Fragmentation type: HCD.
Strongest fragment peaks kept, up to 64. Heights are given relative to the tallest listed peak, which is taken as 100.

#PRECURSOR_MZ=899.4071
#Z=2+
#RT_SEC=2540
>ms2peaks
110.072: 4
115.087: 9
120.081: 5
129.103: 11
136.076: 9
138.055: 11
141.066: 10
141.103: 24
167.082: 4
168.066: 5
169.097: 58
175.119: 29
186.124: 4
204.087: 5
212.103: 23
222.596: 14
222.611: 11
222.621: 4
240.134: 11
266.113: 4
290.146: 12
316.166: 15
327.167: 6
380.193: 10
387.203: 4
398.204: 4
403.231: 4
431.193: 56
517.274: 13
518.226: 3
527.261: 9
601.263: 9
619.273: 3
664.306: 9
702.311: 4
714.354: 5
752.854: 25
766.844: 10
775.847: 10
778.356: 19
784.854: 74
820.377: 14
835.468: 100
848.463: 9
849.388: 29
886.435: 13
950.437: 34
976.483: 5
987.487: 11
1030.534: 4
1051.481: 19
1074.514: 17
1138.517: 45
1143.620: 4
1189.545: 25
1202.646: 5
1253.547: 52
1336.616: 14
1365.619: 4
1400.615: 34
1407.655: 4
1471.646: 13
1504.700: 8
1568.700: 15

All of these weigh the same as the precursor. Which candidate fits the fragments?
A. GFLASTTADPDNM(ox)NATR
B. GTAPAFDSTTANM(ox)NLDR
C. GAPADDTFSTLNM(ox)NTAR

Answer: B
Tally of matched b and y ions: 1 for A, 18 for B and 1 for C.

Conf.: almost certain
Peak annotations: 175.119 = y1, 290.146 = y2, 403.231 = y3, 517.274 = y4, 664.306 = y5, 778.356 = y6, 849.388 = y7, 950.437 = y8, 1051.481 = y9, 1138.517 = y10, 1253.547 = y11, 1400.615 = y12, 1471.646 = y13, 1568.700 = y14, 784.854 = y14^2, 820.377 = y15^2, 327.167 = b4, 398.204 = b5, 714.354 = y6-CH4SO, 886.435 = y8-CH4SO, 987.487 = y9-CH4SO, 1074.514 = y10-CH4SO, 1189.545 = y11-CH4SO, 1336.616 = y12-CH4SO, 1407.655 = y13-CH4SO, 1504.700 = y14-CH4SO, 752.854 = y14-CH4SO^2, 775.847 = y14-H2O^2, 141.066 = b2-H2O, 212.103 = b3-H2O, 380.193 = b5-H2O, 527.261 = b6-H2O, 141.103 = int AP-CO, 169.097 = int AP, 240.134 = int APA, 316.166 = int PAF, 387.203 = int APAF, 431.193 = int PAFD, 518.226 = int PAFDS, 619.273 = int PAFDST, 120.081 = imm(F)